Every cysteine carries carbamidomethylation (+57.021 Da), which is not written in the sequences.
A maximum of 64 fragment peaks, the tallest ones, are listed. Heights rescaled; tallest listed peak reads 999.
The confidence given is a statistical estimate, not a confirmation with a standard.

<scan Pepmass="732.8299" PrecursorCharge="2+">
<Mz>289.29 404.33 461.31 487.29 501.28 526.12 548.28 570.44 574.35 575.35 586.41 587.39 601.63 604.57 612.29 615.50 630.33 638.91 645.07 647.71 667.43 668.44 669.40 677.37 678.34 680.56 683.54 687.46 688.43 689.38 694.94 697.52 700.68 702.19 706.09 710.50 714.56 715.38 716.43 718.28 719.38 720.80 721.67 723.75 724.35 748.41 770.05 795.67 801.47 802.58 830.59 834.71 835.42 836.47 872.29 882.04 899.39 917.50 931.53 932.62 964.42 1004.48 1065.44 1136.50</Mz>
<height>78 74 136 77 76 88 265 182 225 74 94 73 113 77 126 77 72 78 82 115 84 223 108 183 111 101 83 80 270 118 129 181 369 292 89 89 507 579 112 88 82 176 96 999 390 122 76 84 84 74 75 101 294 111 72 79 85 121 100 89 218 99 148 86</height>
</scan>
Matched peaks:
289.29	y2 +NR
404.33	y3 +D
461.31	y4 +G
548.28	y5 +S
677.37	y6 +E
748.41	y7 +A
835.42	y8 +S
964.42	y9 +E
1065.44	y10 +T
1136.50	y11 +A
604.57	y12++ +A
501.28	b6
630.33	b7 +E
917.50	b10 +SAE
1004.48	b11 +S
638.91	y13-H2O++
612.29	b7-H2O
899.39	b10-H2O
723.75	precursor-H2O++
836.47	y8 iso1
Hits: {"GLSAATESAESGDNR": "99%"}
Mods: none
Theoretical neutral mass: 1463.6488 Da
Intensity explained: 35%
Cleavages seen: 11 of 14
Stretches of unproven order: G1-S3, N14-R15

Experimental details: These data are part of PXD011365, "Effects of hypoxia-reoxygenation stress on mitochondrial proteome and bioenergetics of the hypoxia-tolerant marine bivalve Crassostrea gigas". The sample under study is from Magallana gigas. Sample details: material: gill mitochondria; extract: phosphoprotein-enriched mitochondrial proteins. Proteolysis was carried out with trypsin. MS2 resolution: low (0.5 m/z tolerance).